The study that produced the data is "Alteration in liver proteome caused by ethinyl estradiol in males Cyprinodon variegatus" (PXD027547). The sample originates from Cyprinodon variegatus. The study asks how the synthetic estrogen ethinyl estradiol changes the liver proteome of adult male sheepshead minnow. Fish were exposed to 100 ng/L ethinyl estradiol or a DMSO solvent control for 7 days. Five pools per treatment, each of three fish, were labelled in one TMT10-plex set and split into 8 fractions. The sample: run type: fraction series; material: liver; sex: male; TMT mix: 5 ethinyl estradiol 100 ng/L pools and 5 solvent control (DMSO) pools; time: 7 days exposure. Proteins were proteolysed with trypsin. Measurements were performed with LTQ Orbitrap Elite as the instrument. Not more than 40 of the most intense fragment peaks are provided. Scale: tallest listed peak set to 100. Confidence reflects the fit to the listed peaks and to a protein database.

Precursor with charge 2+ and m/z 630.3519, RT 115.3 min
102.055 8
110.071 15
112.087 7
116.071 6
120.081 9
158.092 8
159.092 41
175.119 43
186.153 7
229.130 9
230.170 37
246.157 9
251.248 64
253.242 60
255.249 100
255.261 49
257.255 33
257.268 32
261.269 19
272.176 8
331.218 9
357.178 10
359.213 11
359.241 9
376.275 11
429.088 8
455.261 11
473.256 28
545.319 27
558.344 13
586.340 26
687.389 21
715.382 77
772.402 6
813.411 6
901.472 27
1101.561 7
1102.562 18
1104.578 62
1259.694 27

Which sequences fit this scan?
1. (tmt)-ENLEWLAR (prob. 99%)

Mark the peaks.
| m/z | ion |
|---|---|
| 715.382 | b4 |
| 175.119 | y1 |
| 159.092 | imm(W) |
| 230.170 | tag ion |
| 473.256 | b2 |
| 1259.694 | precursor |
| 545.319 | y4 |
| 586.340 | b3 |
| 687.389 | a4 |
| 558.344 | a3 |
| 359.213 | b1 |
| 357.178 | internal NLE |
| 331.218 | a1 |
| 246.157 | y2 |
| 359.241 | y3 |
| 229.130 | y2-17 |
| 102.055 | imm(E) |
| 158.092 | y1-17 |
| 112.087 | imm(R-17) |